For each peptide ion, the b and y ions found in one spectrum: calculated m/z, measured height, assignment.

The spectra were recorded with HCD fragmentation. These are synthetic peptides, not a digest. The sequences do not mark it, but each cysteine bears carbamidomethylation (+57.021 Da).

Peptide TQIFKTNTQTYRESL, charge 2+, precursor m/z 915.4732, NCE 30
[230.114, 100] "b2",
[1212.585, 60] "y10",
[343.198, 50] "b3",
[1487.749, 30] "y12",
[1340.680, 29] "y11",
[1111.538, 24] "y9",
[744.378, 22] "y12^2+",
[800.920, 19] "y13^2+",
[670.844, 17] "y11^2+",
[997.495, 10] "y8",
[1600.833, 10] "y13",
[719.409, 9] "b6",
[768.389, 9] "y6",
[896.447, 8] "y7",
[490.266, 7] "b4",
[504.278, 6] "y4",
[667.341, 6] "y5",
[806.410, 6] "b13^2+",
[849.926, 6] "b14^2+",
[864.949, 4] "y14^2+",
[741.889, 2] "b12^2+",
[1062.558, 2] "b9"

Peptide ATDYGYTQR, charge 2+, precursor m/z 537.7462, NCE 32
[902.400, 100] "y7",
[624.310, 90] "y5",
[787.373, 67] "y6",
[173.092, 45] "b2",
[288.119, 40] "b3",
[567.289, 18] "y4",
[404.225, 16] "y3",
[175.119, 12] "y1",
[303.178, 5] "y2",
[394.190, 3] "y6^2+"

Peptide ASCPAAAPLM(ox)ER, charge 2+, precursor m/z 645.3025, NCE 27
[971.498, 100] "y9",
[661.334, 55] "y5",
[486.253, 53] "y9^2+",
[566.268, 35] "y10^2+",
[732.371, 34] "y6",
[803.408, 27] "y7",
[874.445, 15] "y8",
[319.107, 11] "b3",
[558.234, 6] "b6",
[629.271, 6] "b7",
[487.197, 4] "b5",
[175.119, 2] "y1",
[416.160, 2] "b4",
[451.197, 1] "y3"

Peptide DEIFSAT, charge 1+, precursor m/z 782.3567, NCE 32
[245.077, 100] "b2",
[358.161, 48] "b3",
[191.103, 7] "y2",
[505.229, 5] "b4",
[425.203, 3] "y4",
[120.066, 2] "y1",
[278.135, 2] "y3",
[592.261, 1] "b5"

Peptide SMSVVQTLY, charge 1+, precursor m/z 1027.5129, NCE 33
[405.180, 100] "b4",
[306.112, 78] "b3",
[219.080, 50] "b2",
[504.249, 41] "b5",
[733.355, 30] "b7",
[295.165, 22] "y2",
[182.081, 17] "y1",
[396.213, 13] "y3",
[524.271, 13] "y4",
[632.307, 9] "b6",
[846.439, 4] "b8"

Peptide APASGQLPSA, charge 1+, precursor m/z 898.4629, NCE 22
[625.330, 100] "b7",
[512.246, 11] "b6",
[809.415, 6] "b9",
[659.336, 5] "y7",
[274.140, 4] "y3",
[387.224, 4] "y4",
[722.383, 3] "b8",
[827.426, 2] "y9",
[572.304, 1] "y6",
[730.373, 1] "y8"